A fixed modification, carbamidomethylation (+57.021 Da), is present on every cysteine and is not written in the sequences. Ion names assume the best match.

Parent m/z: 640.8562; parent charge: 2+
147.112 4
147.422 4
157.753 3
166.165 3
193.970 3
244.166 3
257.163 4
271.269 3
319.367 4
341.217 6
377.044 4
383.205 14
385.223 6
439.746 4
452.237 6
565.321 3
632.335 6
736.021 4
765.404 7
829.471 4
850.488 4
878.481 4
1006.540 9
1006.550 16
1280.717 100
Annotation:
147.112	y1
257.163	y2-H2O
383.205	b7^2
385.223	y3-H2O
439.746	b8^2
452.237	b4
565.321	b5
632.335	precursor-NH3^2
765.404	b7
829.471	y7
850.488	a8
878.481	b8
1006.540	b9
Call: RSAHLAELQQK - 0.99
PTMs: none
Chemical formula: C54H93N19O17
Monoisotopic mass: 1279.6997 Da
Precursor error: -1.4 ppm
Explained intensity: 33%
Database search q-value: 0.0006

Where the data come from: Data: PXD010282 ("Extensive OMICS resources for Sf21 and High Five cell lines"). The study's record names Spodoptera frugiperda and Trichoplusia ni. The sample: strain: High Five; material: cells; extract: tryptic peptides, high pH reversed-phase prefractionated; method: MaxQuant Andromeda peak list, HCD FTMS. Protease for the digest: trypsin. Charge deconvolution was applied to those fragments whose charge was readable.